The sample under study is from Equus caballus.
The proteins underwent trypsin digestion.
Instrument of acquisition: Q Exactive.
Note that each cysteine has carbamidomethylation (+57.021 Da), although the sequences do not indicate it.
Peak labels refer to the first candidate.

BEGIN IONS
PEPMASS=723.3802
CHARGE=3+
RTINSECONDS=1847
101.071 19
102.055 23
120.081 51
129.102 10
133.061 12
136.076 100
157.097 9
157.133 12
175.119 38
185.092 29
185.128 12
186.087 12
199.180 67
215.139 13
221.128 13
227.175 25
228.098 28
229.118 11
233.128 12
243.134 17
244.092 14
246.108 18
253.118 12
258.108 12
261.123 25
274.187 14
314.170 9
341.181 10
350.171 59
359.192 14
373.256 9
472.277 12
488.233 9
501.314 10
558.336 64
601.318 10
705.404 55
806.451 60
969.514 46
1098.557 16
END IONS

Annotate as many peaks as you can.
{"175.119": "y1 +R", "274.187": "y2 +V", "373.256": "y3 +V", "501.314": "y4 +Q", "558.336": "y5 +G", "705.404": "y6 +F", "806.451": "y7 +T", "969.514": "y8 +Y", "1098.557": "y9 +E", "227.175": "b2 +LI", "472.277": "b5 +SSA", "199.180": "a2", "157.133": "internal-AL-CO", "185.128": "internal-AL", "186.087": "internal-GQ", "215.139": "internal-LE-CO", "228.098": "internal-SSA-H2O", "229.118": "internal-LD", "243.134": "internal-LE", "244.092": "internal-DQ", "246.108": "internal-SSA", "258.108": "internal-QE", "314.170": "internal-ALE", "359.192": "internal-ISSA", "101.071": "imm. Q", "102.055": "imm. E", "120.081": "imm. F", "136.076": "imm. Y"}

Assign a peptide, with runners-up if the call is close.
#1 LISSALELDQEYTFGQVVR [0.99]